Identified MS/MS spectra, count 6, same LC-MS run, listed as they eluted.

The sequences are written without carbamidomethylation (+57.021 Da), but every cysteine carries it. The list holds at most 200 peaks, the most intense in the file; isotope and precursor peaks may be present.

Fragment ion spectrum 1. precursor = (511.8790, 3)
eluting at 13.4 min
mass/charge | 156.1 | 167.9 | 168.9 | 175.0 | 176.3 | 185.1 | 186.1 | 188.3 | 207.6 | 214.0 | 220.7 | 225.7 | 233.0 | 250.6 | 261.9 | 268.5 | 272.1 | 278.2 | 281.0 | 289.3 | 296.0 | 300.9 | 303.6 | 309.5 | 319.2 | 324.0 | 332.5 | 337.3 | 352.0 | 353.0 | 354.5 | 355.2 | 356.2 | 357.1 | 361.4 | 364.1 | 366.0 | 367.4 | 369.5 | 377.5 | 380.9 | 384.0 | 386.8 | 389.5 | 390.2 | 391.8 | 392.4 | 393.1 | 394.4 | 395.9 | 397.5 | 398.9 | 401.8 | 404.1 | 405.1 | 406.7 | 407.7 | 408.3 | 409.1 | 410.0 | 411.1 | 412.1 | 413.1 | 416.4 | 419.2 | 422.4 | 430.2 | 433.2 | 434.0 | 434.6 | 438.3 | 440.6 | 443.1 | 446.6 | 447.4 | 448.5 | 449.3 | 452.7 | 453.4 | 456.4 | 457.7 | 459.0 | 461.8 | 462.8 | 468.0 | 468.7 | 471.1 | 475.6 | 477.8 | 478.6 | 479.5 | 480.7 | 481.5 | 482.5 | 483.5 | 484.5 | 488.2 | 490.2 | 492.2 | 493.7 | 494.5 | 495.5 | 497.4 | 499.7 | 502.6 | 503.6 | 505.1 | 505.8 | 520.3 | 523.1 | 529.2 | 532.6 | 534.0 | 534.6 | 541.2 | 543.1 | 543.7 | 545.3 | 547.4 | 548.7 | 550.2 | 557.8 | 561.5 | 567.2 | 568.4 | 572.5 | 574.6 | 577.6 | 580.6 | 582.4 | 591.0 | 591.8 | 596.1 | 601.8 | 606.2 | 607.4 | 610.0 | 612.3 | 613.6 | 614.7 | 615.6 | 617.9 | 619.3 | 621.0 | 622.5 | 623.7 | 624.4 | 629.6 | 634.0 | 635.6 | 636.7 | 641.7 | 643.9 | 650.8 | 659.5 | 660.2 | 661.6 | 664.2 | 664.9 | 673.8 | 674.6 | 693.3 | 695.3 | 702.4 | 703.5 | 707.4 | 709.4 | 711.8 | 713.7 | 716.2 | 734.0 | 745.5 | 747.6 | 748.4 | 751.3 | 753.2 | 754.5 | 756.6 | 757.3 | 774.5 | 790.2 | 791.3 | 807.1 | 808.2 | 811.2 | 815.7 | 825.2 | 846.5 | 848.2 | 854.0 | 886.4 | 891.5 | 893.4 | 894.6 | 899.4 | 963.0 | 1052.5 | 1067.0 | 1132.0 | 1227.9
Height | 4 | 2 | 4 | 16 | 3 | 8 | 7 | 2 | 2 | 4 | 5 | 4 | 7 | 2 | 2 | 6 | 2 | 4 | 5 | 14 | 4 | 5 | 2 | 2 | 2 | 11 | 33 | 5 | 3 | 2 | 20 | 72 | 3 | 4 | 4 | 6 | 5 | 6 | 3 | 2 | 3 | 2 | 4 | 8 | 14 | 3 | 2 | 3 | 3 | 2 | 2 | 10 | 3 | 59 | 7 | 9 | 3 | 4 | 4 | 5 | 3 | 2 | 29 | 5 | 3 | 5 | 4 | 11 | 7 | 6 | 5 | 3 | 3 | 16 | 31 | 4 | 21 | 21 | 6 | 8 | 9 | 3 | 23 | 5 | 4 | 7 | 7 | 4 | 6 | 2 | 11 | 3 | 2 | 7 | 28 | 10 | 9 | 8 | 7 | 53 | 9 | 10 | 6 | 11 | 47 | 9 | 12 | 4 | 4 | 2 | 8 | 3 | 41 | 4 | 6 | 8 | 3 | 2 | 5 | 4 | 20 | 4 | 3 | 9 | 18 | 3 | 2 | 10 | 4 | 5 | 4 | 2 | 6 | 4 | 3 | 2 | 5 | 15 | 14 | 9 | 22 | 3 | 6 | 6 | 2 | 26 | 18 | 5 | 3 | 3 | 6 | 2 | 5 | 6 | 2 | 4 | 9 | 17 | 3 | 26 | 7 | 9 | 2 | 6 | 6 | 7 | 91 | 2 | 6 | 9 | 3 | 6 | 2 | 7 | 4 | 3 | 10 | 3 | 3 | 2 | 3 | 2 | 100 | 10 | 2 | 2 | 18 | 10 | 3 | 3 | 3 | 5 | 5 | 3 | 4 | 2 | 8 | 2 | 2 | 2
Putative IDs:
  ESVHDPCPYCGGR 99%
Modifications: only the fixed ones | Theoretical neutral mass: 1532.6136 Da | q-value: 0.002 | From protein: Ribonuclease G (Amuc_0541, B2UP09)
Peak identities: 175.0 [y1]; 289.3 [y3]; 355.2 [y6++]; 404.1 [b7-H2O++]; 413.1 [b7++]; 449.3 [y4]; 452.7 [b8-H2O++]; 461.8 [b8++]; 550.2 [b5-H2O]; 568.4 [b5]; 612.3 [y5]; 709.4 [y6]; 825.2 [b7]

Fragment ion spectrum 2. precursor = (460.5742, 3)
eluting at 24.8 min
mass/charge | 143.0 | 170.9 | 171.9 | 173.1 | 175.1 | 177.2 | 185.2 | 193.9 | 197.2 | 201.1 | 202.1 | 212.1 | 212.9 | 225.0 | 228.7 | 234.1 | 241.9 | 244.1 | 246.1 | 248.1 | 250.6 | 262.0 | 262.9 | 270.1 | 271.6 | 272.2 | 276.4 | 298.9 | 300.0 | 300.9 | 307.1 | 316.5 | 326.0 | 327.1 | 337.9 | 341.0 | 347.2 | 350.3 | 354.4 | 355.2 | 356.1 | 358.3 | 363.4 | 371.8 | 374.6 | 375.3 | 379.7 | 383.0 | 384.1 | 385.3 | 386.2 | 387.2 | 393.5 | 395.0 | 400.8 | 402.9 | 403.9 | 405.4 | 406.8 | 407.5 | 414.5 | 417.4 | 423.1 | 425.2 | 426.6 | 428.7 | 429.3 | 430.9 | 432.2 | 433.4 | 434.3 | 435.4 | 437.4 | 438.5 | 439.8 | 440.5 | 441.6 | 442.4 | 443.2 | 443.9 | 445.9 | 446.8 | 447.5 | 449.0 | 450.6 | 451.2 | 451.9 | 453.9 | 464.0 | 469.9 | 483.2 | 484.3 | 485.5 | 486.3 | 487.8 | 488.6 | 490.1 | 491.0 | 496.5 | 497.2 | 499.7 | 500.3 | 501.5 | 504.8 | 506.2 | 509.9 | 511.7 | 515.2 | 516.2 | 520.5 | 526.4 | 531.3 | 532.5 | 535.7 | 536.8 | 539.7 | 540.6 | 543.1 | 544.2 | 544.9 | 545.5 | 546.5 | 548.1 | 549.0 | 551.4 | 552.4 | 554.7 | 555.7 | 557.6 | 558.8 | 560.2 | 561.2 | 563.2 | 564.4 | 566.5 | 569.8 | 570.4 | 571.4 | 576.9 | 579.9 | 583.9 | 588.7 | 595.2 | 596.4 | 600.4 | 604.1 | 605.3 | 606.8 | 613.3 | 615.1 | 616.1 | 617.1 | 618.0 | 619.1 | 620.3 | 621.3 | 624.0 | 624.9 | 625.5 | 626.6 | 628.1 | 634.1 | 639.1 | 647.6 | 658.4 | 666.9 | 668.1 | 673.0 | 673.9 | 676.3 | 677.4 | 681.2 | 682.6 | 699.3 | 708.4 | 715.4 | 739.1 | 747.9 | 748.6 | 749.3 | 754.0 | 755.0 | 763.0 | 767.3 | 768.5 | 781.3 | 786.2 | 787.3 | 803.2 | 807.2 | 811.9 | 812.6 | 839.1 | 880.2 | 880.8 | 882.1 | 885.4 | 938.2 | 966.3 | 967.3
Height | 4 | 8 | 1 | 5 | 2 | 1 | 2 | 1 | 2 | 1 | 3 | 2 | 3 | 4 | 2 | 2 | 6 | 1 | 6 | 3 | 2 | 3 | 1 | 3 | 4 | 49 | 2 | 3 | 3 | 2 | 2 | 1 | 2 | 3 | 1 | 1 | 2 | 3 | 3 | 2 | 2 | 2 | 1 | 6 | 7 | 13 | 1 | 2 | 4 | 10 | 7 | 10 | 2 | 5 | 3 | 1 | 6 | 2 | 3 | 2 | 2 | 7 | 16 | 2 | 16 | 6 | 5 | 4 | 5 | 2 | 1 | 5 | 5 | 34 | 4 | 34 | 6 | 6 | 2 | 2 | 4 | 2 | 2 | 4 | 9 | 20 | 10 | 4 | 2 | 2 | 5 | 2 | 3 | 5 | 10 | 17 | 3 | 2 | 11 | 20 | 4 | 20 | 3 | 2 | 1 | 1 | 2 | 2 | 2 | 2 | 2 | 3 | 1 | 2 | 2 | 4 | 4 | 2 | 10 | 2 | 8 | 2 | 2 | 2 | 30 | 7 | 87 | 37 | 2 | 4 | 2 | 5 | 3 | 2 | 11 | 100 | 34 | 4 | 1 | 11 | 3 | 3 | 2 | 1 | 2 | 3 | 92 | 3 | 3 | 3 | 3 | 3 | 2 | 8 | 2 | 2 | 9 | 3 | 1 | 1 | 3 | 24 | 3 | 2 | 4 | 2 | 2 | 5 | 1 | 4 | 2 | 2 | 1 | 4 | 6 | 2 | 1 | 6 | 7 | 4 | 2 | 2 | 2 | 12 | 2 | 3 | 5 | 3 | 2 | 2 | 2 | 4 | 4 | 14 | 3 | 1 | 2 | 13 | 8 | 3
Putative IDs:
  GLVAHECILDPR 99%
Modifications: only the fixed ones | Theoretical neutral mass: 1378.7027 Da | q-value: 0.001 | From protein: Glycine dehydrogenase (decarboxylating) (gcvP, B2UNH4)
Peak identities: 170.9 [b2]; 270.1 [b3]; 272.2 [y2]; 375.3 [b7-H2O++]; 387.2 [y3]; 440.5 [b8++]; 451.9 [y7++]; 497.2 [b9++]; 500.3 [y4]; 554.7 [b10++]; 605.3 [y10++]; 613.3 [y5]; 767.3 [b7]; 768.5 [b7 iso1]

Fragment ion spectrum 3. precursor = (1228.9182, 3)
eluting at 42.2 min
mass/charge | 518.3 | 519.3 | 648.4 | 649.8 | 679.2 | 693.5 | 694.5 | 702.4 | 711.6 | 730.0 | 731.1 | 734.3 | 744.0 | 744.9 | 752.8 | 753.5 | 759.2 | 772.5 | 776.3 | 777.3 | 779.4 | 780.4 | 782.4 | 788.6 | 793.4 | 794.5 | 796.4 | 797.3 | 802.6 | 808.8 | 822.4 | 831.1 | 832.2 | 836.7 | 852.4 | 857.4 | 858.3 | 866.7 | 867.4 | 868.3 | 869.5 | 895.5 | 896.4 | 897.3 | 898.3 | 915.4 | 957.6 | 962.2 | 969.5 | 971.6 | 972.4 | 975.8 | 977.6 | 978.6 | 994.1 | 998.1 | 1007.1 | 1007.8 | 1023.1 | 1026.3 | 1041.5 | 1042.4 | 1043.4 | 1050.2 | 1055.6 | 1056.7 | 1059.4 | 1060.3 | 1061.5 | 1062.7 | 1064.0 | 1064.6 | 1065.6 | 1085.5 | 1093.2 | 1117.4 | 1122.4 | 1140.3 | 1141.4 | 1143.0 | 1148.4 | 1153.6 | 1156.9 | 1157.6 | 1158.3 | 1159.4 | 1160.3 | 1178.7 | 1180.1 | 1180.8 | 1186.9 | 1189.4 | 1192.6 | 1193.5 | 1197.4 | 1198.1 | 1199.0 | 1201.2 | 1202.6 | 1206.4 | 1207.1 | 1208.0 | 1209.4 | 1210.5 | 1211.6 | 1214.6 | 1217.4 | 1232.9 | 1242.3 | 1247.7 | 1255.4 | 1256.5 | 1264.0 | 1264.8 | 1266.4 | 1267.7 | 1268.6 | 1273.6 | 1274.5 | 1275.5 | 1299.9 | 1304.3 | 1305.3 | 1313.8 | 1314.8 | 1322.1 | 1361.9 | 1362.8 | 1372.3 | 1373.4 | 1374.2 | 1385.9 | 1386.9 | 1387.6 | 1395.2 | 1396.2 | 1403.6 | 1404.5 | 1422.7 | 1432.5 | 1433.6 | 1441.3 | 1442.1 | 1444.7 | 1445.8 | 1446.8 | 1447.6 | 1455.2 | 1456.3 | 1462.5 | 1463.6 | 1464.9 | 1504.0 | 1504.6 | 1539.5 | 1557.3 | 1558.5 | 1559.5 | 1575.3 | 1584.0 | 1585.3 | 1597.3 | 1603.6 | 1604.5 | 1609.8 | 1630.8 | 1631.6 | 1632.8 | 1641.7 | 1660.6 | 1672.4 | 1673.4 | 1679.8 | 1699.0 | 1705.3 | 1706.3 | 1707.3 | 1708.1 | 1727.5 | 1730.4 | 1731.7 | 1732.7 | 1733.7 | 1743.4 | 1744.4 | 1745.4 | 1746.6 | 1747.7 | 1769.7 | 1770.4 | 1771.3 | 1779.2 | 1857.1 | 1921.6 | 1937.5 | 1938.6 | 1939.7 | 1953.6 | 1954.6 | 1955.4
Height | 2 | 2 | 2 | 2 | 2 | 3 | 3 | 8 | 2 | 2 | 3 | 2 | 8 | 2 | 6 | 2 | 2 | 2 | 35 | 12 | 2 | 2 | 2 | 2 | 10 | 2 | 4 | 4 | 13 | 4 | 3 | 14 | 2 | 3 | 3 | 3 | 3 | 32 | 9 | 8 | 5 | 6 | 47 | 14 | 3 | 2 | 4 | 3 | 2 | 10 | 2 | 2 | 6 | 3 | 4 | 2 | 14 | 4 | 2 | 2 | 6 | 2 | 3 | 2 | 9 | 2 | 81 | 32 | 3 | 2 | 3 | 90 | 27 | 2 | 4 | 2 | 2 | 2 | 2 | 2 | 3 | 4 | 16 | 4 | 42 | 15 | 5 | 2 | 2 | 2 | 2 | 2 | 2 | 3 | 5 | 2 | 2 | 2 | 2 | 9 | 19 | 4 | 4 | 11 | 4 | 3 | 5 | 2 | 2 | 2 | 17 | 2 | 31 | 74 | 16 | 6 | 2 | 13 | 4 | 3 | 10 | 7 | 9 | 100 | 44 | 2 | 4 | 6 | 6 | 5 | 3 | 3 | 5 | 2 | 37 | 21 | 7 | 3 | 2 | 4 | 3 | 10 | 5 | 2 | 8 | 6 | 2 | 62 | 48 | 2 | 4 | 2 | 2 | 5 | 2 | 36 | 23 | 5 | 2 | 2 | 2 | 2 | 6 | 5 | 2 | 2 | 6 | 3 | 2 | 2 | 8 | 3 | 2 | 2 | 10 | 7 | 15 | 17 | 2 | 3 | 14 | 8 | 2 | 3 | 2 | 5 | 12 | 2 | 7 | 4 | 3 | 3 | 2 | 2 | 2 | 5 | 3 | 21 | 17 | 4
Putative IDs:
  RDGYGTFVPCLHTVGAPLADGQVDVPWPCNEEK 99%
Modifications: only the fixed ones | Theoretical neutral mass: 3683.7137 Da | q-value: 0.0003 | From protein: Phosphoenolpyruvate carboxykinase [GTP] (pckG, B2URF0)
Peak identities: 776.3 [y6]; 777.3 [y6 iso1]; 797.3 [b7]; 802.6 [b14++]; 831.1 [b15++]; 866.7 [b16++]; 896.4 [b8]; 897.3 [b8 iso1]; 962.2 [y7]; 971.6 [b18++]; 1007.1 [b19++]; 1055.6 [b20-H2O++]; 1059.4 [y8]; 1060.3 [y8 iso1]; 1064.6 [b20++]; 1156.9 [b22++]; 1158.3 [y9]; 1159.4 [y9 iso1]; 1206.4 [b23++]; 1210.5 [y22++]; 1264.0 [b24++]; 1266.4 [b11 or y23++]; 1273.6 [y10]; 1274.5 [y10 iso1]; 1313.8 [b25++]; 1372.3 [y11]; 1373.4 [y11 iso1]; 1395.2 [y25++]; 1403.6 [b12]; 1404.5 [b12 iso1]; 1455.2 [b27++]; 1504.6 [b13]; 1557.3 [y13]; 1558.5 [y13 iso1]; 1603.6 [b14]; 1604.5 [b14 iso1]; 1672.4 [y14]; 1673.4 [y14 iso1]; 1705.3 [b31++]; 1707.3 [y31++]; 1731.7 [b16]; 1732.7 [b16 iso1]; 1953.6 [y17]; 1954.6 [y17 iso1]

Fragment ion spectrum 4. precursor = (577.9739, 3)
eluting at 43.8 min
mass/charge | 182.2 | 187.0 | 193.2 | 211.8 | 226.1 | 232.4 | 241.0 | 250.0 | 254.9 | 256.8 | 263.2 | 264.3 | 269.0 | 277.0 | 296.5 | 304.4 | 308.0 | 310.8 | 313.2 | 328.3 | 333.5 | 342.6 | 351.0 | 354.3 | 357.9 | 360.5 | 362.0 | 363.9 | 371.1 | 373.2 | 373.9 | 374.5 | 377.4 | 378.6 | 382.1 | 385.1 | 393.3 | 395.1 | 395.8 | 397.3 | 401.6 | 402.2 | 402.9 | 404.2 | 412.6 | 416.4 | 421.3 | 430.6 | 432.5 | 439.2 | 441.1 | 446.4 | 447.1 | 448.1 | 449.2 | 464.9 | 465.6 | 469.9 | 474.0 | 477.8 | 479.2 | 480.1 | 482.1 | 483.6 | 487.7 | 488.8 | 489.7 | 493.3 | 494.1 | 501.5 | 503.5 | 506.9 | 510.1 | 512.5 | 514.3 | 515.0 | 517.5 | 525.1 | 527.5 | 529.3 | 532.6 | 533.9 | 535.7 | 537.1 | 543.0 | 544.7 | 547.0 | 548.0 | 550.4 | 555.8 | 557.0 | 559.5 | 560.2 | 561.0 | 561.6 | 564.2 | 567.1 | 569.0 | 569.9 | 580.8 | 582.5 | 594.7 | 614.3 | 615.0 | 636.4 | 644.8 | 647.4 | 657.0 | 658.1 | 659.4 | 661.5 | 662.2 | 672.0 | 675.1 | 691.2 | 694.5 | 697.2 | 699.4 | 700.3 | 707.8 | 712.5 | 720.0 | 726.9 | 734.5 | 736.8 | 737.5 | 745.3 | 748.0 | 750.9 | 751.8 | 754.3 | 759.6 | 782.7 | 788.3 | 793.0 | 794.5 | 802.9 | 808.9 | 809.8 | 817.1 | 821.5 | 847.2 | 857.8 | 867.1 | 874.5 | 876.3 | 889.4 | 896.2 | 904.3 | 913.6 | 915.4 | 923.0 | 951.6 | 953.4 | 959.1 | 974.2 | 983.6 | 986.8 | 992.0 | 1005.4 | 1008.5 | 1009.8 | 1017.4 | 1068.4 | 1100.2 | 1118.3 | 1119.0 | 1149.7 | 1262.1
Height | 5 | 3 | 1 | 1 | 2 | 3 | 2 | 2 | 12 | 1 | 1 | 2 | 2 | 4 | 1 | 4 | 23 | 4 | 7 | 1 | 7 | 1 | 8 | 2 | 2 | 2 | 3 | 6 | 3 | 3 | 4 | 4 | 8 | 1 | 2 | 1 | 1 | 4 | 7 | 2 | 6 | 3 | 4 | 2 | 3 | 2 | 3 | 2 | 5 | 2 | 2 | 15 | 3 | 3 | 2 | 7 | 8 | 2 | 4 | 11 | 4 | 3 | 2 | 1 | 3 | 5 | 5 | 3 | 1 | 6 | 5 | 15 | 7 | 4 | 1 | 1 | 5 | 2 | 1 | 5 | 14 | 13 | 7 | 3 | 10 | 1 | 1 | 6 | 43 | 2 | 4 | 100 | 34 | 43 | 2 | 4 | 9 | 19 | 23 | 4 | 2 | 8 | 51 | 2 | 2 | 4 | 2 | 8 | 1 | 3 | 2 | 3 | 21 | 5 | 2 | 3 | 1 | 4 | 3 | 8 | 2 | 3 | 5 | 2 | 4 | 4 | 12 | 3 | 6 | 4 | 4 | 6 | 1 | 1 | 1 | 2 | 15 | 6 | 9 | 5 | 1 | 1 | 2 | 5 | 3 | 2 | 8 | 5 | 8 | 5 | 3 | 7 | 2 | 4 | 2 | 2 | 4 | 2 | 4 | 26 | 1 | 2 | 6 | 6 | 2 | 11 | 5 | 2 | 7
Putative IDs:
  TLSFSIADGILPGNNGR 90%
Modifications: none | Theoretical neutral mass: 1730.8951 Da | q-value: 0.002 | From protein: Alanine--tRNA ligase (alaS, B2UKT4)
Peak identities: 308.0 [y6++]; 506.9 [y10++]; 559.5 [b11++]; 614.3 [y6]; 1005.4 [b10]; 1118.3 [b11]

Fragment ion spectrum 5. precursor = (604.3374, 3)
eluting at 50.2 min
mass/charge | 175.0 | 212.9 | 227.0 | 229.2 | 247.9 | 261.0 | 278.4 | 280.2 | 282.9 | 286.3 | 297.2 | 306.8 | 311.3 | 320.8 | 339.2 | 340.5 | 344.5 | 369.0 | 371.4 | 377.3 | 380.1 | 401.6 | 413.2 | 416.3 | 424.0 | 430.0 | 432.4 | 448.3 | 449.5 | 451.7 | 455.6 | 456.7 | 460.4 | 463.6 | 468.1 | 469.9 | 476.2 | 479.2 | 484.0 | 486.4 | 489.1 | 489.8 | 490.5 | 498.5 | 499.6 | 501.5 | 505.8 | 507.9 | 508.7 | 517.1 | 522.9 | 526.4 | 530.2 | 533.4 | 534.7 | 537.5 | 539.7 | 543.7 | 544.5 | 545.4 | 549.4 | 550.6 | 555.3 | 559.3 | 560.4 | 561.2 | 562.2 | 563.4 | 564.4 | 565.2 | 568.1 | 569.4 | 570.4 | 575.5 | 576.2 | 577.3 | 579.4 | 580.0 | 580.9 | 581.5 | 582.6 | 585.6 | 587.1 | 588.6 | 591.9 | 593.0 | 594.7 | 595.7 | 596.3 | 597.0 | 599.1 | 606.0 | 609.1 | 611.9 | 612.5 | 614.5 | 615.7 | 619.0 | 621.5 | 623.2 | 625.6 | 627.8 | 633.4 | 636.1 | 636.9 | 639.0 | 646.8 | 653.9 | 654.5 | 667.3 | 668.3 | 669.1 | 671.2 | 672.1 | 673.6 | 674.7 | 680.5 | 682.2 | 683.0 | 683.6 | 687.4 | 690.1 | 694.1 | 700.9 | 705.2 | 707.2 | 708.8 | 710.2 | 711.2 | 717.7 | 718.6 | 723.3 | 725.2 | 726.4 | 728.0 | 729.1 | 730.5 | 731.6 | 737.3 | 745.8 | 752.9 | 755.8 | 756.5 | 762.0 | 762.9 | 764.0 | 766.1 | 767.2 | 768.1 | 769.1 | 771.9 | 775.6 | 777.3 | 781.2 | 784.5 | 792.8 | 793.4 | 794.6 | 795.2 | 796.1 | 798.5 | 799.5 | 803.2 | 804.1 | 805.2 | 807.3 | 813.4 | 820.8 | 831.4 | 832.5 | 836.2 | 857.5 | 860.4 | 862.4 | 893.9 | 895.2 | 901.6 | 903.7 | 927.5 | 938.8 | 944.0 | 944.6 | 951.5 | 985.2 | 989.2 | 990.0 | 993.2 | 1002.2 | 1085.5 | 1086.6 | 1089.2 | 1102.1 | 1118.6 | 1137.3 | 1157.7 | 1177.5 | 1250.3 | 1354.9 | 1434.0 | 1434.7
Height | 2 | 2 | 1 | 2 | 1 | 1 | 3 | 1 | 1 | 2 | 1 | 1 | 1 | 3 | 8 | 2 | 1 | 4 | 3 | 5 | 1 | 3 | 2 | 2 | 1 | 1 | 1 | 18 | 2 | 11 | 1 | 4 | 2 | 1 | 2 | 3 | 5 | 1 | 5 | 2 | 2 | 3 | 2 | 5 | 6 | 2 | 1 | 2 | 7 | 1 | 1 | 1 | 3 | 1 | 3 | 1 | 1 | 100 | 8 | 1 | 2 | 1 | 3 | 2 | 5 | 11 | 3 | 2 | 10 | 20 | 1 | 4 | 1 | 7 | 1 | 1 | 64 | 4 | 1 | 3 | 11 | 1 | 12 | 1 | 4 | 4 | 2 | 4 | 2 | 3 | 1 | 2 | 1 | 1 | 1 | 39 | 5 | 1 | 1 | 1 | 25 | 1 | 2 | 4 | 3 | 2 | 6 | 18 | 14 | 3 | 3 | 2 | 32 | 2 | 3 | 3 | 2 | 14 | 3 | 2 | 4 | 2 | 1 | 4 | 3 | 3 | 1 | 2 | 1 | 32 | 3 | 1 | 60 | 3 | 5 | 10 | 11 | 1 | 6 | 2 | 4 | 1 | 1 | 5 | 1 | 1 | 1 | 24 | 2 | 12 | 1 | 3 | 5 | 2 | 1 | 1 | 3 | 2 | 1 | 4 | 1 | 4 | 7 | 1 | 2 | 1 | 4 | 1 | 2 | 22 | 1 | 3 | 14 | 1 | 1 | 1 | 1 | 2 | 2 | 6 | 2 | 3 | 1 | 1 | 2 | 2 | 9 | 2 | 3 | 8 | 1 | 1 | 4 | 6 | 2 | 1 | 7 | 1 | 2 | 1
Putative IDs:
  EQVLLAAPEGELLAVMK 99%
Modifications: none | Theoretical neutral mass: 1809.9910 Da | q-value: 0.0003 | From protein: Beta-hexosaminidase Amuc_2136 (Amuc_2136, B2UPR7)
Peak identities: 339.2 [b3-H2O]; 377.3 [y3]; 448.3 [y4]; 543.7 [y10++]; 561.2 [y5]; 562.2 [y5 iso1]; 565.2 [b5-H2O]; 579.4 [y11++]; 614.5 [y12++]; 625.6 [b12++]; 654.5 [b6]; 671.2 [y13++]; 682.2 [b13++]; 717.7 [b14++]; 725.2 [b7]; 728.0 [y14++]; 767.2 [b15++]; 832.5 [y16-H2O++]; 860.4 [y8]; 1086.6 [y10]; 1157.7 [y11]

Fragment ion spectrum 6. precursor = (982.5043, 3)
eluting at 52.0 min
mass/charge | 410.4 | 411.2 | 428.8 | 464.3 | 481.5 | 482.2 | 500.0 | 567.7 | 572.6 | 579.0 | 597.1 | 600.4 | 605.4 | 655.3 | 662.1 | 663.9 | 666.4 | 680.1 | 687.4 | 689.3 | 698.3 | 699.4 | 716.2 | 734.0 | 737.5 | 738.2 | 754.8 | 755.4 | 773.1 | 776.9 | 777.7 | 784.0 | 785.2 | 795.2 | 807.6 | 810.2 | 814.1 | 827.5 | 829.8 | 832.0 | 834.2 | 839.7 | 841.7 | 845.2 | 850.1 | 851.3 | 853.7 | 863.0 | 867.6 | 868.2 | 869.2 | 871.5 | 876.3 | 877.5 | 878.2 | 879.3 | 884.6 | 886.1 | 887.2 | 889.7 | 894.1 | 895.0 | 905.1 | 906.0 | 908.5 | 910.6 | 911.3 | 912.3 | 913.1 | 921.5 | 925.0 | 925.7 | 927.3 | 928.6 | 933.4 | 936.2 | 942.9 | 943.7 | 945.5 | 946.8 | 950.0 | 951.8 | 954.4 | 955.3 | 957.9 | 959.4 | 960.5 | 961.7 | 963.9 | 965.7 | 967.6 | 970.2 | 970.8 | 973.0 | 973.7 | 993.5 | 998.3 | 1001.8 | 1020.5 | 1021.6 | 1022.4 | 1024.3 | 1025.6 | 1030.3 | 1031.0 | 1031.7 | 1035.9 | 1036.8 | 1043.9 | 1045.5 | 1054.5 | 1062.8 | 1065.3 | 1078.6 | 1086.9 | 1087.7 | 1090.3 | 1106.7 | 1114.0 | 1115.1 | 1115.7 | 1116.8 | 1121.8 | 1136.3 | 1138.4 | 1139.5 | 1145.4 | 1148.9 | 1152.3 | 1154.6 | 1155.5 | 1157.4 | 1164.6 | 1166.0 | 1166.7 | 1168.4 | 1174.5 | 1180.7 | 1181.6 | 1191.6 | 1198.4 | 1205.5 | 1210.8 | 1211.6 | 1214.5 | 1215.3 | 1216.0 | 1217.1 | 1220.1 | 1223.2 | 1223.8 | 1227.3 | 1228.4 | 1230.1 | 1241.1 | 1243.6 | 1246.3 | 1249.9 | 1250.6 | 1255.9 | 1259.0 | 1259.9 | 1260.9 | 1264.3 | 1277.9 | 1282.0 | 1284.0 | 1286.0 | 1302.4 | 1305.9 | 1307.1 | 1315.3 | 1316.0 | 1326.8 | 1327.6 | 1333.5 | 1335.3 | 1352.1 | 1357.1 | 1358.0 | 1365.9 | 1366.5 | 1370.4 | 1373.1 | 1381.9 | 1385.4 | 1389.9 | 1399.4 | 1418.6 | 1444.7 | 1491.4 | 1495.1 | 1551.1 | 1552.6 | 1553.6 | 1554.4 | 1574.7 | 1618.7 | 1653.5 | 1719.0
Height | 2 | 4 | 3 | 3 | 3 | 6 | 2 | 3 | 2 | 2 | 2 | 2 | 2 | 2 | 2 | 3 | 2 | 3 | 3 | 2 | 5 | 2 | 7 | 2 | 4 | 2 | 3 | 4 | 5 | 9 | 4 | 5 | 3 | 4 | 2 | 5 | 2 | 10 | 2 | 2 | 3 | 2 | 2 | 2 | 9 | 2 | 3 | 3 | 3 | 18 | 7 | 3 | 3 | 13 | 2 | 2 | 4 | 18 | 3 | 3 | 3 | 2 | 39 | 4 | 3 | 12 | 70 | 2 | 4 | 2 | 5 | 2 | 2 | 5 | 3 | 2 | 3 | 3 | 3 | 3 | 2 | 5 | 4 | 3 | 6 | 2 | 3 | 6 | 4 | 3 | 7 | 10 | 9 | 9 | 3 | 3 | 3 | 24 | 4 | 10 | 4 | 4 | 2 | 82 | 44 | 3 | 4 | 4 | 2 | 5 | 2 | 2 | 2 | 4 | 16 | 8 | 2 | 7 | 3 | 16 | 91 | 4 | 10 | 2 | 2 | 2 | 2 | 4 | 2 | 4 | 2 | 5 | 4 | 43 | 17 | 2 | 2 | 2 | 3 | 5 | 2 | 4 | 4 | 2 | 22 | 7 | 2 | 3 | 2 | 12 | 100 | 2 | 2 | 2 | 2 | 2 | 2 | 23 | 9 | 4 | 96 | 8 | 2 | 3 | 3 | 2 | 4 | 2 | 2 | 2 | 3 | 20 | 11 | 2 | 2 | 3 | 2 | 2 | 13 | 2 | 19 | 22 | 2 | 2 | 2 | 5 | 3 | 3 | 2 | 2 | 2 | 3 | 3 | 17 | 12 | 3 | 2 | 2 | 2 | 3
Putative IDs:
  TITIADTGIGM(ox)TEADLVENLGTIAHSGTK 99%
Modifications: oxidation on M11 | Theoretical neutral mass: 2944.4699 Da | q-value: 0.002 | From protein: Chaperone protein HtpG (htpG, B2UP42)
Peak identities: 600.4 [y6]; 871.5 [y9]; 911.3 [y27+++]; 1001.8 [y19++]; 1021.6 [y20-H2O++]; 1030.3 [y20++]; 1086.9 [y21++]; 1115.7 [y22++]; 1166.0 [y23++]; 1191.6 [b12]; 1214.5 [y24-H2O++]; 1223.8 [y24++]; 1250.6 [y25-NH3++ or y25-H2O++]; 1259.0 [y25++]; 1316.0 [y26++]; 1326.8 [y13]; 1366.5 [y27++]; 1719.0 [b17]

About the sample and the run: The sample was prepared from Akkermansia muciniphila ATCC BAA-835. Cell pellets lysed in SDS/DTT buffer by sonication; 40 µg protein run on a Bis-Tris gel, each lane cut into 3 slices, in-gel trypsin digestion; nLC-MS/MS on LTQ-Orbitrap XL, MaxQuant label-free quantification. Sample conditions: strain: Muc T (ATCC BAA-835); material: cells; genotype: wild type; medium: basal medium with 0.5% purified mucin; time: 15 h. Protein digestion was performed with trypsin. Frag. method: CID. The fragment scans are low resolution (about ±0.5 m/z).